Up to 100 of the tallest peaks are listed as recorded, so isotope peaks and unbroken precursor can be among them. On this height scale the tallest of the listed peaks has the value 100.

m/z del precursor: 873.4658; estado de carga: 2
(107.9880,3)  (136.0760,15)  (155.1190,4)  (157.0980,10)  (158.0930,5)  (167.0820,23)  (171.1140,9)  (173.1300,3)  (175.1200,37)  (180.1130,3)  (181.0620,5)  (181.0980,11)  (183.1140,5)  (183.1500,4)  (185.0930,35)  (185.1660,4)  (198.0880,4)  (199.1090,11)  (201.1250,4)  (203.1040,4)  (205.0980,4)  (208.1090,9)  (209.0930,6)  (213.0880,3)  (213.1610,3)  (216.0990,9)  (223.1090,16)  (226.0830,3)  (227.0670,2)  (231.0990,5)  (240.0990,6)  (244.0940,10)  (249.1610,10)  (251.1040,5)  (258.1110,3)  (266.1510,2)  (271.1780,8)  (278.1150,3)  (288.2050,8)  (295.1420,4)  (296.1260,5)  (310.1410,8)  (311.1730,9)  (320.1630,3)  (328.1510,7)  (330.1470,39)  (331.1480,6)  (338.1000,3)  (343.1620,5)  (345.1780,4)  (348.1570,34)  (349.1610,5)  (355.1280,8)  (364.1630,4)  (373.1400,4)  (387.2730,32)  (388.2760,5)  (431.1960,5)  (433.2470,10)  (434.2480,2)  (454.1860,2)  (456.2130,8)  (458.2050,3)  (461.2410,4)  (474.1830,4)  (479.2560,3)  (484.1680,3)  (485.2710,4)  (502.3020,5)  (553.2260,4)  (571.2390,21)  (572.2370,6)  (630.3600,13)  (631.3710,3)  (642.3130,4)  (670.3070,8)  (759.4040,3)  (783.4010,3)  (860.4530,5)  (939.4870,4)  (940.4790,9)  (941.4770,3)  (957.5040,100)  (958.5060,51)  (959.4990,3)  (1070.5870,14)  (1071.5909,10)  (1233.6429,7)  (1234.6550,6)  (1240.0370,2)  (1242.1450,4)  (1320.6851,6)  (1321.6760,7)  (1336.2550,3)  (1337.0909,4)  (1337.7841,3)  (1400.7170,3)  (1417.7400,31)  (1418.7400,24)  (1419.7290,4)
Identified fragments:
y1 175.12
y2 288.21
y3 387.27
y4 502.30
y5 630.36
y6 759.40
y7 860.45
y8 957.50
y8++ 479.26
y9 1070.59
y10 1233.64
y11 1320.69
y12 1417.74
b2 201.13
y1-NH3 158.09
y2-NH3 271.18
y4-NH3 485.27
y8-H2O 939.49
y8-NH3 940.48
y12-NH3 1400.72
b2-H2O 183.11
b3-H2O 311.17
a2 173.13
internal PS-CO 157.10
internal PS-H2O 167.08
internal PT-CO 171.11
internal PT-H2O 181.10
internal PS 185.09
internal VL-CO 185.17
internal SQ-H2O 198.09
internal PT 199.11
internal TE-CO 203.10
internal TE-H2O 213.09
internal VL 213.16
internal SQ 216.10
internal SY-CO 223.11
internal TE 231.10
internal EQ-H2O 240.10
internal QD 244.09
internal SY 251.10
internal EQ 258.11
internal PTE-H2O 310.14
internal PTE 328.15
internal PSY-H2O 330.15
internal QDV 343.16
internal PSY 348.16
internal EQD-H2O 355.13
internal EQD 373.14
internal PTEQ 456.21
internal PSYI 461.24
internal TEQD 474.18
internal PTEQD 571.24
internal PTEQDV 670.31
imm. Y 136.08
internal PSY-H2O isotope 331.15
internal PSY isotope 349.16
y3 isotope 388.28
internal PTEQD isotope 572.24
y8-NH3 isotope 941.48
y8 isotope 958.51
y9 isotope 1071.59
y10 isotope 1234.66
y12 isotope 1418.74
Candidate: ISQPSYIPTEQDVLR
Estimated probability: 0.99
Modifications: none | Mass error: +10.0 ppm | Explained intensity: 84% | Protein match: Guanine nucleotide-binding protein G(i) subunit alpha (MGAL_10B063956, A0A8B6F3L5) | Residues whose order the peaks leave open: I1-S2

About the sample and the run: Source species: Mytilus galloprovincialis. Marine mussels were exposed for 3 days to benzo[a]pyrene, fullerene (nC60) or mixtures of benzo[a]pyrene with 1 mg/L nC60, against a DMSO vehicle control, to study the interaction of the two contaminants. Label-free shotgun proteomics of digestive gland tissue (3 pooled mussels per replicate) was used alongside DNA damage biomarkers and chemical uptake measurements. Digestion of the proteins employed trypsin. The mass spectrometer used for acquisition was LTQ Orbitrap Velos.